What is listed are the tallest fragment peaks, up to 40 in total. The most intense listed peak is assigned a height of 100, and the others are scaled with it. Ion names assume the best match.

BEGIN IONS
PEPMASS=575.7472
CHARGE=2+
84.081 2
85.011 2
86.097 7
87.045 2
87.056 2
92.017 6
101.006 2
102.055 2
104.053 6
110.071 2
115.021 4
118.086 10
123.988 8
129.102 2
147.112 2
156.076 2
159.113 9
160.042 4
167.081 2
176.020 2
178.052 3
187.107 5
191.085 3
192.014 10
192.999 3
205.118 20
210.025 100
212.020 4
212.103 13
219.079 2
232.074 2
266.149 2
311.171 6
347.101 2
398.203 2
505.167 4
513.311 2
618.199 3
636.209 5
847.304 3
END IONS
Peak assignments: {"y1 +V": 118.086, "y2 +S": 205.118, "b2 +MS": 219.079, "b6": 636.209, "b8 +PN": 847.304, "y2-H2O": 187.107, "b6-H2O": 618.199, "a2": 191.085, "int. PNV": 311.171, "int. GEC(+57.02)": 347.101, "int. PNVS": 398.203, "Imm-N": 87.056, "Imm-E": 102.055, "Imm-M": 104.053}
Candidate: MSGEC(+57.02)APNVSV
Posterior probability: 99%
Next best: none found
Modifications: carbamidomethylation on C5
Molecular formula: C45H75N13O18S2
Calculated mass: 1149.4794 Da
Error: +0.3 ppm
Cleavages seen: 5 of 10
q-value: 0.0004
Taxon: Homo sapiens
Stretches of unproven order: M1-S2, G3-A6, P7-N8

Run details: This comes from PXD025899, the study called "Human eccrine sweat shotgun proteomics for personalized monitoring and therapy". Sample species: Homo sapiens. Sample details: material: eccrine sweat; clinical group: healthy. The sample was digested using trypsin. Acquisition was done on Q Exactive Plus. Fragment peaks have been charge-reduced to 1+ wherever their charge could be determined.